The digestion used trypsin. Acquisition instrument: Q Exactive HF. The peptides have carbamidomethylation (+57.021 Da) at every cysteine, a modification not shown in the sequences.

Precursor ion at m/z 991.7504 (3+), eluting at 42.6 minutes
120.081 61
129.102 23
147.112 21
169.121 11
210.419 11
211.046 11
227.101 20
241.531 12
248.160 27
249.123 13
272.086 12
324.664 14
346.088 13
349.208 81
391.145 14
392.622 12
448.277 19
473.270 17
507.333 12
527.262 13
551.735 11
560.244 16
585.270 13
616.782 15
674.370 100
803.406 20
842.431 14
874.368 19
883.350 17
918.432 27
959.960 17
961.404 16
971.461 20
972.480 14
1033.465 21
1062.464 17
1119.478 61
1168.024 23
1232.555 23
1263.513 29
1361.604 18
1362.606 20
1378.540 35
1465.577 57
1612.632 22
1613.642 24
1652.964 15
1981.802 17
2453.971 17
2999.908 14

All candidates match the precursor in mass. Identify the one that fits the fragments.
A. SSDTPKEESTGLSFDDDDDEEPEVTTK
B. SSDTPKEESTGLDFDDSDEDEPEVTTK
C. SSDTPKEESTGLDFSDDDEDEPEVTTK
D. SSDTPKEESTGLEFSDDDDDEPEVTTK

Select D (SSDTPKEESTGLEFSDDDDDEPEVTTK).

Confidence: 99%
What each peak is: 147.112: y_1, 248.160: y_2, 349.208: y_3, 448.277: y_4, 674.370: y_6, 803.406: y_7, 918.432: y_8, 1033.465: y_9, 1263.513: y_11, 1378.540: y_12, 1465.577: y_13, 1612.632: y_14, 391.145: b_4, 874.368: b_8, 961.404: b_9, 1062.464: b_10, 1119.478: b_11, 560.244: b_11++, 1232.555: b_12, 616.782: b_12++, 1361.604: b_13, 129.102: y_1-H2O, 272.086: b_3-H2O, 551.735: b_11-NH3++, 227.101: int EP, 346.088: int DDD, 120.081: immonium F, 1362.606: b_13 isotope, 1613.642: y_14 isotope